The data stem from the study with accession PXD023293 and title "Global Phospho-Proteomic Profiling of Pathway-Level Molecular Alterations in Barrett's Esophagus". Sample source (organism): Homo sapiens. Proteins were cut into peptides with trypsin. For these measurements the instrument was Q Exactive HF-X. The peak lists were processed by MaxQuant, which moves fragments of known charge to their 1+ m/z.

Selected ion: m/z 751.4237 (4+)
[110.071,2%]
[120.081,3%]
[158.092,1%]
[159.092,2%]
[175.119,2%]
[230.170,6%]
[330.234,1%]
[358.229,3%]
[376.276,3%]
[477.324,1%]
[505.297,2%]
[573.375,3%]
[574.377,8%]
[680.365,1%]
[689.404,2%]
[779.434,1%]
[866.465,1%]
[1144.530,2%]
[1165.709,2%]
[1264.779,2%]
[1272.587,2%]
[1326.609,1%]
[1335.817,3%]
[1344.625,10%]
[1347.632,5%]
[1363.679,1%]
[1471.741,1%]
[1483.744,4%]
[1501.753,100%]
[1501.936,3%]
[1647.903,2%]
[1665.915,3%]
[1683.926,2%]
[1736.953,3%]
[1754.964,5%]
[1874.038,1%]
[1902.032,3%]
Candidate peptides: {"(tmt)-AHGVDK(tmt)VVAC(cam)TSAFLLWDPTK(tmt)": "98%"}
Mods: a TMT 6/10/11-plex tag on the N-terminus, a TMT 6/10/11-plex tag on K6, carbamidomethylation on C10 and a TMT 6/10/11-plex tag on K21; Molecular formula: C129[13C]12H223N30[15N]3O36S; Precursor mass error: -0.4 ppm; Matched intensity: 26%; Bonds covered: 10 of 20; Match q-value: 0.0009; Source protein: Flavin reductase (NADPH) (BLVRB, P30043); Position in protein: 100-120; Residues the ladder does not order: A1-V7, C10-S12, L15-W17
Matched peaks: 574.377: y3; 230.170: intact tag; 1754.964: b13; 1902.032: b14; 120.081: F immonium; 1335.817: b9; 1736.953: b13-H2O; 376.276: y1; 1665.915: b12-H2O; 1264.779: b8; 159.092: W immonium; 1683.926: b12; 110.071: H immonium; 689.404: y4; 1165.709: b7; 1874.038: a14; 477.324: y2